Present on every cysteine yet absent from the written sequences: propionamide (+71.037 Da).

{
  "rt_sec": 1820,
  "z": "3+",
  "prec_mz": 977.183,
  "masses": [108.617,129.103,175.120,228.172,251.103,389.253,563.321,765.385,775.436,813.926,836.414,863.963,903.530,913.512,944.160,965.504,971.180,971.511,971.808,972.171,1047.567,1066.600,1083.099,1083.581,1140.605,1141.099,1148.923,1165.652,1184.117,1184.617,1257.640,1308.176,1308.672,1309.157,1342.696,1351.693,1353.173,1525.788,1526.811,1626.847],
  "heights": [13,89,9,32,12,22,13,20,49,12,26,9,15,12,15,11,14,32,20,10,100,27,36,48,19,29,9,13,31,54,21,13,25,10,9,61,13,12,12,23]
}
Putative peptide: VKSTFSDAPGTLVTSSGEVYKGTIDITR
Posterior probability: 99%
Molecular formula: C128H209N33O45 | Theoretical neutral mass: 2928.5080 Da | Intensity explained: 73% | Backbone bonds with an ion: 16 of 27 | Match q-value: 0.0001 | From protein: Aspartokinase (SAMN02745219_00325, A0A1M6B6H7) | Residues: 233-260 | Measured neutral mass: 2928.527 Da | Order not shown by the fragments: P9-V13, S15-E18, G22-D25, I26-T27
Peak labels:
y20++	1047.57
y26++	1351.69
y23++ iso1	1184.62
y7	775.44
y21++	1083.10
precursor-NH3+++	971.51
b2	228.17
y23++	1184.12
y22++ iso1	1141.10
y9	1066.60
b8	836.41
y25++ iso1	1308.67
y15	1626.85
y3	389.25
y24++	1257.64
b7	765.39
y22++	1140.61
y27+++	944.16
y8	903.53
precursor-H2O+++	971.18
b5	563.32
y25++	1308.18
y10	1165.65
y14	1525.79
y15++	813.93
y1	175.12
y26-H2O++	1342.70

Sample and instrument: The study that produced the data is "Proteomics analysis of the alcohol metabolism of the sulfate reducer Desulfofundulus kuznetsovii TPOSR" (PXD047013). Source organism: Desulfofundulus sp. TPOSR. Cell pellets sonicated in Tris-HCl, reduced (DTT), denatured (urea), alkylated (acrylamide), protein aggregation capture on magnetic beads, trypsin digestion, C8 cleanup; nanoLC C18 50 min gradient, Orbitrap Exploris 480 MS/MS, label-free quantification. Experimental condition: strain: TPOSR (DSM 110707); genome: GCF_011393055.1; material: cells; treatment: lactate (20 mM) as electron donor; time: mid-exponential phase. The protein sample was treated with trypsin for digestion. The peptide ions were fragmented by HCD; the mass spectrometer was Orbitrap Exploris 480.